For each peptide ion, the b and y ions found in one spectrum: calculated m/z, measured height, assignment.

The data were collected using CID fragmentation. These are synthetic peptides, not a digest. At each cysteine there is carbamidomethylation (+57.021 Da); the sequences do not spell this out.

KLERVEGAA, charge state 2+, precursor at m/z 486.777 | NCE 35
161.09	2	y2
218.11	3	y3
242.19	5	b2
313.70	1	b5++
347.16	3	y4
371.23	5	b3
378.22	26	b6++
406.73	7	b7++
442.25	100	b8++
446.22	3	y5
527.33	4	b4
602.33	14	y6
626.40	7	b5
731.37	49	y7
755.44	16	b6
812.46	3	b7
844.45	69	y8
883.50	4	b8

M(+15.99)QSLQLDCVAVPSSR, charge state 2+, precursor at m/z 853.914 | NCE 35
446.24	100	y4
545.30	14	y5
604.28	2	b5
616.34	10	y6
715.41	2	y7
717.36	3	b6
832.39	4	b7
875.44	4	y8
990.47	8	y9
992.42	1	b8
1091.49	6	b9
1103.55	5	y10
1162.52	10	b10
1231.61	5	y11
1261.59	77	b11
1344.69	2	y12
1431.73	3	y13

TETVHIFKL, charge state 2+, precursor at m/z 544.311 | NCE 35
231.10	55	b2
260.20	32	y2
329.21	12	y5++
332.15	18	b3
341.18	1	b6++
378.74	2	y6++
407.27	44	y3
414.72	2	b7++
429.27	35	y7++
431.21	6	b4
478.76	88	b8++
493.79	7	y8++
520.35	32	y4
568.27	23	b5
657.41	71	y5
681.36	52	b6
756.48	24	y6
828.43	100	b7
857.52	98	y7
956.52	10	b8
986.57	2	y8

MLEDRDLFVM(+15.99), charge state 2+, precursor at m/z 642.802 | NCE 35
245.13	6	b2
265.12	37	y2
374.17	3	b3
412.19	36	y3
489.20	3	b4
510.74	5	b8++
520.74	4	y8++
525.27	4	y4
560.28	8	b9++
577.28	4	y9++
760.33	5	b6
796.40	4	y6
873.41	62	b7
911.43	9	y7
1020.48	77	b8
1040.47	26	y8
1119.55	100	b9
1153.56	3	y9

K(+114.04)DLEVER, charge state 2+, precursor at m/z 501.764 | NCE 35
175.12	11	y1
304.16	2	y2
323.18	2	y5++
358.17	29	b2
380.70	2	y6++
403.23	22	y3
414.71	4	b6++
471.26	28	b3
532.27	41	y4
600.30	14	b4
645.36	100	y5
699.37	2	b5
760.38	5	y6
828.41	6	b6

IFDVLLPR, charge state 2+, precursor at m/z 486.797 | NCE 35
175.12	3	y1
261.16	32	b2
272.17	26	y2
356.72	2	y6++
376.19	20	b3
385.26	47	y3
430.26	4	y7++
475.26	38	b4
498.34	55	y4
588.34	36	b5
597.41	18	y5
701.42	23	b6
712.44	100	y6
798.48	1	b7
859.50	8	y7